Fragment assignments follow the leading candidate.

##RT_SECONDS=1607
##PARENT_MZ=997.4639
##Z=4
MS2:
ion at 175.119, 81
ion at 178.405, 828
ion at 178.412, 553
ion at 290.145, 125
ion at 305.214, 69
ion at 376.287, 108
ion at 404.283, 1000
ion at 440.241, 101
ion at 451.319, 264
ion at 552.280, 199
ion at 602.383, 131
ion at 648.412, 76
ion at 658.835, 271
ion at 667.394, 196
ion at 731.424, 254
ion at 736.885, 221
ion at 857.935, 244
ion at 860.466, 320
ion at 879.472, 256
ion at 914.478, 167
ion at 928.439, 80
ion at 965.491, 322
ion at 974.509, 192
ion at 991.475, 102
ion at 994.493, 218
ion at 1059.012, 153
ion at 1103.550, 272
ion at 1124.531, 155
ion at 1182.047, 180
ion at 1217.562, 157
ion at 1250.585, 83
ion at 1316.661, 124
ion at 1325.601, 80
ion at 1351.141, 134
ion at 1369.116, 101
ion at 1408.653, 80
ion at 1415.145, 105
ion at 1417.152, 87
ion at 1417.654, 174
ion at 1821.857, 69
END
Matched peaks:
  451.319 y1
  667.394 y3
  879.472 y5
  440.241 y5++
  1316.661 y9
  658.835 y9++
  736.885 y10++
  857.935 y12++
  914.478 y13++
  994.493 y14++
  1059.012 y15++
  1124.531 y16++
  1182.047 y17++
  1217.562 y18++
  1325.601 y20++
  1369.116 y21++
  404.283 b1
  602.383 b3
  731.424 b4
  860.466 b5
  974.509 b6
  1103.550 b7
  1250.585 b8
  376.287 a1
  305.214 tag ion
Interpretation: (tmtpro)-VPTEENEM(ox)SSEADMEC(cam)LNQRPPENPDTDK(tmtpro) [99%]
Formula: C150[13C]14H262N40[15N]4O64S3 | Error: +3.8 ppm | Cleavages seen: 20 of 28 | Species: Homo sapiens | Observed mass: 3985.826 Da

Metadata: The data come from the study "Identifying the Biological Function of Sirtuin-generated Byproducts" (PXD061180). The origin of the sample is Homo sapiens. Experimental condition: strain: HCT116; material: cell lysate; extract: soluble fraction after 48-58 °C heat gradient; multiplexed treatments: water control, O-acetyl-ADP-ribose, ADP-ribose, nicotinamide, NAD, AMP (1 mM each). The peptides result from digestion with trypsin. The instrument was Orbitrap Fusion Lumos, and the fragmentation method was HCD.